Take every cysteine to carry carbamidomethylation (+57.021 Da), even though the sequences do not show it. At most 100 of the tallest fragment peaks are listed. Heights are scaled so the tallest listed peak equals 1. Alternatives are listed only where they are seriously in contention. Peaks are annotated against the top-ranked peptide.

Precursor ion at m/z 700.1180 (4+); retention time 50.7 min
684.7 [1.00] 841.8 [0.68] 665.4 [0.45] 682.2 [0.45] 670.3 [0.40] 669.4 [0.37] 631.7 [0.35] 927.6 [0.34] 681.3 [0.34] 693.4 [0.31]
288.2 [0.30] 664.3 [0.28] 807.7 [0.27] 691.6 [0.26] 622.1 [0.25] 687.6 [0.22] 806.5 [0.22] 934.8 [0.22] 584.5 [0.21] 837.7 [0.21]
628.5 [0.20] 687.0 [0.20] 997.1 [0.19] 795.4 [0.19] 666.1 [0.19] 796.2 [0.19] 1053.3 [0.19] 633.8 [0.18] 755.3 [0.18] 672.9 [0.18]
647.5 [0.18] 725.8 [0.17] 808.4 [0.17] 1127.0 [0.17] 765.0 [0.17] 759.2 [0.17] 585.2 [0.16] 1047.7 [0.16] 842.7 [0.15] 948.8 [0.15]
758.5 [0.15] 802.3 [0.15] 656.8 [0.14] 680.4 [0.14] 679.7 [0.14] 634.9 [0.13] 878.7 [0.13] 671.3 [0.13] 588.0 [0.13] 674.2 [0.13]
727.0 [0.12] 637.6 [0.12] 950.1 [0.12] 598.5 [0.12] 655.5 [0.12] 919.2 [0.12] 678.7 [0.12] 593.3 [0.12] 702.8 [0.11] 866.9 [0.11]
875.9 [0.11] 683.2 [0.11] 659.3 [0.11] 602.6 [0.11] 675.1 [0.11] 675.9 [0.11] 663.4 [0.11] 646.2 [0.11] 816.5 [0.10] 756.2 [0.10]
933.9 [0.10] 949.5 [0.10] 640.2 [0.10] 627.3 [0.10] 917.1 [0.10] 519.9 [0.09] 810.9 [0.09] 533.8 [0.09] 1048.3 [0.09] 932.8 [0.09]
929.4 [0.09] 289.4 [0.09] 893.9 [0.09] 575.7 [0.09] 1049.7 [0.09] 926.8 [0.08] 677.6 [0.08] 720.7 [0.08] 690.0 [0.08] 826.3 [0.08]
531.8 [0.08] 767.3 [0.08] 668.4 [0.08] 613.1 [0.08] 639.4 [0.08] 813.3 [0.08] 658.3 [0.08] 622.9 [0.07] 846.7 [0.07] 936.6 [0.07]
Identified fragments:
288.2,y2 +LR
693.4,y5 +FEE
806.5,y6 +L
1047.7,y8 +LQ
841.8,y21 3+
639.4,b5
598.5,b10 2+
669.4,b12 2+ +AA
725.8,b13 2+ +I
807.7,b14 2+ +Y
932.8,b16 2+ +HL
1053.3,b18 2+ +QL
1127.0,b19 2+ +F
Suggested sequence: M(+15.99)QHLIAREAEAAIYHLQLFEELR
Assignment confidence: 99%
Theoretical neutral mass: 2796.4381 Da | Backbone bonds with an ion: 12 of 22 | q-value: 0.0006 | Taxon: Mus musculus | Precursor neutral mass: 2796.443 Da | Order taken from the database: M1-Q2, H3-I5, A6-E10, L22-R23

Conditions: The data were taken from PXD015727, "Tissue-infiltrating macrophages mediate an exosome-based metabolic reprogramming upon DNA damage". Organism: Mus musculus. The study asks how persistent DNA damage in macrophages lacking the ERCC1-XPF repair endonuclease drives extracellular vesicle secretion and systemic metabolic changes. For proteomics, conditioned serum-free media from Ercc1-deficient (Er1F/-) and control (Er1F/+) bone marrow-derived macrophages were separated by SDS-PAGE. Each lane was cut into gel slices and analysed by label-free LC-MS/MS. Sample conditions: run type: fraction series; material: bone marrow-derived macrophage conditioned medium; medium: serum-free medium; time: 24 hours culture; extract: SDS-PAGE gel slices, in-gel trypsin digest. Proteins were proteolysed with trypsin. Instrument: LTQ Orbitrap. Fragments were measured at unit resolution, so match them within 0.5 m/z.